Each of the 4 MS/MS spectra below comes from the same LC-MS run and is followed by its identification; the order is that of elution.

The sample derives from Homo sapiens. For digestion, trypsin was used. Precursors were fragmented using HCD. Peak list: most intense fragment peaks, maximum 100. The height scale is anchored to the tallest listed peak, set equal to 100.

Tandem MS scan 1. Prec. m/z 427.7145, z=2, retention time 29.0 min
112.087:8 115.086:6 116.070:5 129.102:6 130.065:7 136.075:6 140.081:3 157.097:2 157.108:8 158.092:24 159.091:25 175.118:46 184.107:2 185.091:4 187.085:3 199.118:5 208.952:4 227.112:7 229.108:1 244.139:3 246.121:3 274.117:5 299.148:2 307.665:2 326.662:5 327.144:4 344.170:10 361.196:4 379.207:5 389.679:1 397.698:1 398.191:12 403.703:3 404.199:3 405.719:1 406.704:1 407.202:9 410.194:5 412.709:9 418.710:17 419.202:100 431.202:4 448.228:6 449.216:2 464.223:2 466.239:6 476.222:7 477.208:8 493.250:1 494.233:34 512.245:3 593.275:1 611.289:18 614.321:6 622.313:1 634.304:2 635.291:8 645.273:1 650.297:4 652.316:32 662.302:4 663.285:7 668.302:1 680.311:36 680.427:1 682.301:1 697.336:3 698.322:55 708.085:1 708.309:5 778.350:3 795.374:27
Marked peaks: y1+ +R (175.118), y2+ +W (361.196), y3+ +S (448.228), y4+ +Y (611.289), y5+ +S (698.322), b2+ +RS (244.139), b3+ +Y (407.202), b4+ +S (494.233), b5+ +W (680.311), y1-H2O+ (157.108), y1-NH3+ (158.092), y2-NH3+ (344.170), y3-NH3+ (431.202), y4-H2O+ (593.275), b2-NH3+ (227.112), b4-H2O+ (476.222), b4-NH3+ (477.208), b5-H2O+ (662.302), b5-NH3+ (663.285), a3+ (379.207), a4+ (466.239), a5+ (652.316), parent-H2O++ (418.710), parent-NH3++ (419.202), internal SW-CO (246.121), internal SW (274.117), R-NH3 immonium (112.087), Y immonium (136.075), W immonium (159.091)
Call: RSYSWR
Match probability: 0.99
Matched intensity: 75%
Protein: E3 ubiquitin-protein ligase PHF7 (PHF7, Q9BWX1)
Residues: 362-367
Taxon: Homo sapiens

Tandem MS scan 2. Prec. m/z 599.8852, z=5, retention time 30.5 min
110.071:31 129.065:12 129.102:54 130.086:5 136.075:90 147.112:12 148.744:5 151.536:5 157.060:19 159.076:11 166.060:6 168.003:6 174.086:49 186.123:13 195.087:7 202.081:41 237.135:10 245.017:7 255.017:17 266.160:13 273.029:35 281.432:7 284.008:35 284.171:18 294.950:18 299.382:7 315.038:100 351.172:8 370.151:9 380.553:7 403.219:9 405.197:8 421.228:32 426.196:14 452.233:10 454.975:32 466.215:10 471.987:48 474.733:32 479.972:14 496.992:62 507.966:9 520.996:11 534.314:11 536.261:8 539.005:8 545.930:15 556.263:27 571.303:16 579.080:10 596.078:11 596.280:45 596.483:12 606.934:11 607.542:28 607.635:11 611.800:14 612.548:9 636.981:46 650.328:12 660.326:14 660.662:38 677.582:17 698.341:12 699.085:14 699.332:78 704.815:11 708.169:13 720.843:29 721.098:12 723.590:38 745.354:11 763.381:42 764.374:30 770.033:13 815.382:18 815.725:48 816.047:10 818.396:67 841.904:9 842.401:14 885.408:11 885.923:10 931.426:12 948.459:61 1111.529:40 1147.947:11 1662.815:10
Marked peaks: y1+ +K (147.112), y2+ +H (284.171), y3+ +H (421.228), y4+ +I (534.314), y6+ +ND (763.381), y8+ +GQ (948.459), y8++ (474.733), y9+ +Y (1111.529), y9++ (556.263), y14++ (818.396), y14+++ (545.930), y16+++ +GK (607.635), y18+++ +AS (660.326), y23+++ (815.382), b2+ +NS (202.081), y1-H2O+ (129.102), y1-NH3+ (130.086), y2-H2O+ (266.160), y3-H2O+ (403.219), y8-NH3+ (931.426), a2+ (174.086), parent-H2O^5 (596.078), parent-NH3^5 (596.280), internal PQEA (426.196), H immonium (110.071), Y immonium (136.075), parent-NH3^5 iso1 (596.483), y18+++ iso1 (660.662)
Call: NSSYVHGGVDASGKPQEAVYGQNDIHHK isolated at M+1
Match probability: 0.90
Matched intensity: 43%
Protein: Ras GTPase-activating protein-binding protein 2 (G3BP2, Q9UN86)
Residues: 37-64
Taxon: Homo sapiens

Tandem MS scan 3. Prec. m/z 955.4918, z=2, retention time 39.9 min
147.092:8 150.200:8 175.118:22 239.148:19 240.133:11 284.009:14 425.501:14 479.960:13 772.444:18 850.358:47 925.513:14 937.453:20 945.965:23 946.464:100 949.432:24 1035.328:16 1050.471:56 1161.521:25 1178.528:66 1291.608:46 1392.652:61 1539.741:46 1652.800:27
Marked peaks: y1+ +R (175.118), y8+ (850.358), y9+ +V (949.432), y10+ +T (1050.471), y11+ +Q (1178.528), y12+ +L (1291.608), y13+ +T (1392.652), y14+ +F (1539.741), y15+ +L (1652.800), b2-H2O+ (239.148), b2-NH3+ (240.133), parent-H2O++ (945.965), parent-NH3++ (946.464)
Call: KQLFTLQTVNSNGTSDR isolated at M+1
Match probability: 0.90
Matched intensity: 78%
Protein: Ubiquitin carboxyl-terminal hydrolase 11 (USP11, P51784)
Residues: 714-730
Taxon: Homo sapiens

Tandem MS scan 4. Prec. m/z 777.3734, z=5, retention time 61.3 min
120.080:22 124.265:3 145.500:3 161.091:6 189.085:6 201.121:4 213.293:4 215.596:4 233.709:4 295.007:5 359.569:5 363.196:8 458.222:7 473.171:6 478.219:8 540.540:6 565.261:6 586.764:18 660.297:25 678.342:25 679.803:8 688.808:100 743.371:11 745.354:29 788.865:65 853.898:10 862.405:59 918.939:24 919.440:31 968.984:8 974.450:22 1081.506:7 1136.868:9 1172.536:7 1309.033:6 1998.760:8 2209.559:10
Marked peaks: y3+ +TSR (363.196), y4+ +D (478.219), y6+ +HK (743.371), y10+ (1172.536), y10++ (586.764), y11++ +F (660.297), y12++ +G (688.808), y13++ +L (745.354), y14++ +S (788.865), y15++ +F (862.405), y16++ +L (918.939), b2+ +TS (189.085), b18++ (974.450), y12-H2O++ (679.803), y15-NH3++ (853.898), y19-H2O++ (1081.506), b5-H2O+ (458.222), a2+ (161.091), internal SI (201.121), F immonium (120.080), y16++ iso1 (919.440)
Call: TSSSISEILDKVQEDAEDVLFSLGFGQEDHKDTSR
Match probability: 0.90
Matched intensity: 81%
Protein: Protein TESPA1 (TESPA1, A2RU30)
Residues: 146-180
Taxon: Homo sapiens